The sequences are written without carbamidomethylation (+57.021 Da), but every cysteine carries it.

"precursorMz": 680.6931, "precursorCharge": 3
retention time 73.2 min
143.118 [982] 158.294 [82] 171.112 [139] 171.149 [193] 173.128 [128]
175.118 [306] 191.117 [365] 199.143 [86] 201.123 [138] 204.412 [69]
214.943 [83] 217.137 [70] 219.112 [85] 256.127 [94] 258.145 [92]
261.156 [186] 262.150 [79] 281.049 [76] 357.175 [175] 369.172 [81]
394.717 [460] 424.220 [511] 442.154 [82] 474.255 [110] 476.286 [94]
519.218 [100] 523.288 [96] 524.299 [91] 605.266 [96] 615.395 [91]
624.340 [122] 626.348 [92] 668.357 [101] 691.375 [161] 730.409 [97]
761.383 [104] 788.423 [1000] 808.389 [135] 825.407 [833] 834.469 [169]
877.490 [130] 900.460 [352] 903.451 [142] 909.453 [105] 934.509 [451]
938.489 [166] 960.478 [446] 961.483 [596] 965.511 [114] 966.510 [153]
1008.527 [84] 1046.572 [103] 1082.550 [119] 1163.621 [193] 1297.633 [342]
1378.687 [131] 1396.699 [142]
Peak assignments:
  261.156 y2 +NK
  424.220 y3 +Y
  523.288 y4 +V
  262.150 y4++
  624.340 y5 +T
  825.407 y7 +SN
  938.489 y8 +I
  1082.550 y10 +GS
  1297.633 y13 +GGT
  1396.699 y14 +V
  171.112 b2 +GI
  258.145 b3 +S
  808.389 y7-NH3
  1378.687 y14-H2O
  626.348 b7-H2O
  143.118 a2
Rank 1: GISSTVVVGGTGSISNTVYNK
Match confidence: 99%
Mods: none
Calculated monoisotopic mass: 2039.0535 Da
Explained intensity: 35%
Bond coverage: 11 of 20

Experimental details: Species in the dataset: Escherichia coli and Bacillus subtilis subsp. subtilis 6051-HGW. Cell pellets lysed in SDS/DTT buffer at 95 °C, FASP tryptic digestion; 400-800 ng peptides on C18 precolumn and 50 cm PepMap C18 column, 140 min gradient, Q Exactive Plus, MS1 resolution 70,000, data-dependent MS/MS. The sample: strain: ATCC 6051; material: cells; medium: Bacillus minimal medium with glucose; treatment: glucose-2-13C labeling; dose: 0% 13C2 glucose (natural abundance). Digestion: trypsin. Setup: Q Exactive Plus, HCD.